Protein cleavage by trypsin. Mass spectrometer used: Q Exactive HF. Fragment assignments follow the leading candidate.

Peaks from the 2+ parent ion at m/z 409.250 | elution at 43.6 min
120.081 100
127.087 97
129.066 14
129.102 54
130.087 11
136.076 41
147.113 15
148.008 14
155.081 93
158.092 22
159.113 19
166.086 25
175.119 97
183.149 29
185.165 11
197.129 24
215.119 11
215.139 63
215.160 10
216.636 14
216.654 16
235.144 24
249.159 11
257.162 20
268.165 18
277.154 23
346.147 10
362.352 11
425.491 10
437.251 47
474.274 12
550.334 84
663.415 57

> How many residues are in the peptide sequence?
A total of 7 residues.

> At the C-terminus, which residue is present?
That is arginine (R).

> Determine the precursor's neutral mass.
816.485 Da, i.e. (m/z − 1.00728) × 2.

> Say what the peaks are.
127.09 a2, 136.08 imm(Y), 155.08 b2, 158.09 y1-NH3, 175.12 y1, 249.16 internal-IY-CO, 257.16 y2-NH3, 268.17 b3, 277.15 internal-IY, 437.25 y3, 550.33 y4, 663.42 y5

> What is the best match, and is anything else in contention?
GPIIYVR (highly likely)

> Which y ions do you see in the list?
y1, y3, y4 and y5.

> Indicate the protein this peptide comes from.
RNP domain protein (AFUA_6G12300, Q4WLU4, Aspergillus fumigatus), residues 376 to 382.